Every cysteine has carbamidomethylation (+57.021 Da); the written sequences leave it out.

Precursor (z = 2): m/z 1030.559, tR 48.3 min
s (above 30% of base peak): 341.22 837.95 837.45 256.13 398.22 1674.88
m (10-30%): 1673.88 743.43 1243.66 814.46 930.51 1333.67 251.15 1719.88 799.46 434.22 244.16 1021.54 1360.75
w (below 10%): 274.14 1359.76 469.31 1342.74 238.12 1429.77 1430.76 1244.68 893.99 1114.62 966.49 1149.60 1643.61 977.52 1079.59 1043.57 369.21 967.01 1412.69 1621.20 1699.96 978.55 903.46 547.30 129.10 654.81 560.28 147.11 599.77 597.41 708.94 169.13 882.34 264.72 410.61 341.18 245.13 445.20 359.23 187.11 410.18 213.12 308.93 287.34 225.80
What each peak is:
| m/z | ion |
|---|---|
| 147.11 | y(1) |
| 244.16 | y(2) |
| 341.22 | y(3) |
| 469.31 | y(4) |
| 597.41 | y(5) |
| 799.46 | y(7) |
| 930.51 | y(8) |
| 1043.57 | y(9) |
| 1114.62 | y(10) |
| 1243.66 | y(11) |
| 1342.74 | y(12) |
| 1429.77 | y(13) |
| 1673.88 | y(15) |
| 837.45 | y(15)++ |
| 893.99 | y(16)++ |
| 187.11 | b(2) |
| 274.14 | b(3) |
| 1719.88 | b(16) |
| 129.10 | y(1)-H2O |
| 256.13 | b(3)-H2O |
| 369.21 | b(4)-H2O |
| 1021.54 | p-H2O++ |
| 245.13 | internal PF |
| 837.95 | y(15)++ isotope |
| 1674.88 | y(15) isotope |
Sequence: VSSLPFSVEALMSDKKPPK
Confidence in the match: 99%
Close rivals: none
Mods: none | Elemental formula: C93H154N22O28S | Share of listed intensity explained: 61% | Cleavages seen: 15 of 18 | Order taken from the database: V1-S2, P5-F6, S13-D14

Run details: Organism(s): Homo sapiens. Enzyme used for proteolysis: trypsin. MS/MS fragmentation: HCD.